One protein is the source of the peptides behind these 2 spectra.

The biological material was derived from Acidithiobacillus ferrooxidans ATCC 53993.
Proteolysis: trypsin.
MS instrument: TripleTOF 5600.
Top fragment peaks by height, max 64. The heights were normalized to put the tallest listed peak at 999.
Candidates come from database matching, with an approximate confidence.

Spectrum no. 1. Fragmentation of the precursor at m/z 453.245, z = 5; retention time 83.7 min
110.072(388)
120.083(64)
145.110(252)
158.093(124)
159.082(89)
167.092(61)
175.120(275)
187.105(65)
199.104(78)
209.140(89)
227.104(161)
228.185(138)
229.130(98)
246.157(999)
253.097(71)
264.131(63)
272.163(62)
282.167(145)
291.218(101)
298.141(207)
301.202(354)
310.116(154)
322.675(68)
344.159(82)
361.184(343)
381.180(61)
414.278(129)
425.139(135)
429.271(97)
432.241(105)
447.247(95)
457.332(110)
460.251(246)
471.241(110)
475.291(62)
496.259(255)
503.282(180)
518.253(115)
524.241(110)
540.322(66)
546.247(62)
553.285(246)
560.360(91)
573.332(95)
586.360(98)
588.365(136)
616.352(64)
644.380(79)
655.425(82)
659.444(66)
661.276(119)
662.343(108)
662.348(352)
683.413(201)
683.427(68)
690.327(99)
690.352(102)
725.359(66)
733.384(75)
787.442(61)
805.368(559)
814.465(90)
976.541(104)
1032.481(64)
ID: (+144.10)-HVDGHDPEAIK(+144.10)MAIVDAR
Assignment confidence: almost certain, 99%
Fragment ions:
- y1, 175.120
- y2, 246.157
- y3, 361.184
- y4, 460.251
- y5, 573.332
- y6, 644.380
- b1, 282.167
- b3, 496.259
- b4, 553.285
- b5, 690.352
- b6, 805.368
- y1-NH3, 158.093
- y2-NH3, 229.130
- y3-NH3, 344.159
- a5, 662.348
- int PE, 227.104
- int PEA, 298.141
- int DGH, 310.116
- int DGHD, 425.139
- int AIK(+144.10)M, 588.365
- int PEAIK(+144.10)M, 814.465
- imm H, 110.072
- cleaved tag, 145.110

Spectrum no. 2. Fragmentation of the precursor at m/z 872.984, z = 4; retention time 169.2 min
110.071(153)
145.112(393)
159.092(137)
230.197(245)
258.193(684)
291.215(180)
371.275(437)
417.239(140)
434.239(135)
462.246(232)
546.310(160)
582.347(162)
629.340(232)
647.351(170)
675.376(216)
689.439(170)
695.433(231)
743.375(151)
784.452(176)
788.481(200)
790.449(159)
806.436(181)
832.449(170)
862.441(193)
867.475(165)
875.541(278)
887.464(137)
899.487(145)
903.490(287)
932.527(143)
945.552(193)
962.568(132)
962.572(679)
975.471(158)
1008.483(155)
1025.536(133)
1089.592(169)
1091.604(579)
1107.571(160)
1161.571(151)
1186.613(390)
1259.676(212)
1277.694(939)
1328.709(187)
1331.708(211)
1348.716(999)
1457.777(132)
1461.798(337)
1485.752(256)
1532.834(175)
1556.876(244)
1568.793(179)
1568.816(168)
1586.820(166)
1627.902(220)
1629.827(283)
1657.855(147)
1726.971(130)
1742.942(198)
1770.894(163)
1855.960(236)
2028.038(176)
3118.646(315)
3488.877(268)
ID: (+144.10)-LIPNLHVWRPADAVETAIAWESSVK(+144.10)LER
Assignment confidence: almost certain, 99%
Fragment ions:
- y3, 417.239
- y4, 689.439
- y6, 875.541
- y7, 962.572
- y8, 1091.604
- y8^2+, 546.310
- y9, 1277.694
- y10, 1348.716
- y11, 1461.798
- y12, 1532.834
- y20^2+, 1186.613
- y26, 3118.646
- b1, 258.193
- b2, 371.275
- b12, 1556.876
- b13, 1627.902
- b14, 1726.971
- y7-NH3, 945.552
- y9-H2O, 1259.676
- y10-NH3, 1331.708
- a1, 230.197
- int PNLH, 462.246
- imm H, 110.071
- imm W, 159.092

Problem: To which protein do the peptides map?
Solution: Transketolase (tkt-2, B7JBD0).

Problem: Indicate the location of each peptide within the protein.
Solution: HVDGHDPEAIKMAIVDAR (214-231), LIPNLHVWRPADAVETAIAWESSVKLER (484-511).

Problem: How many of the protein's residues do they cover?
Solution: The protein has 663 residues and they cover 46 of them (7%).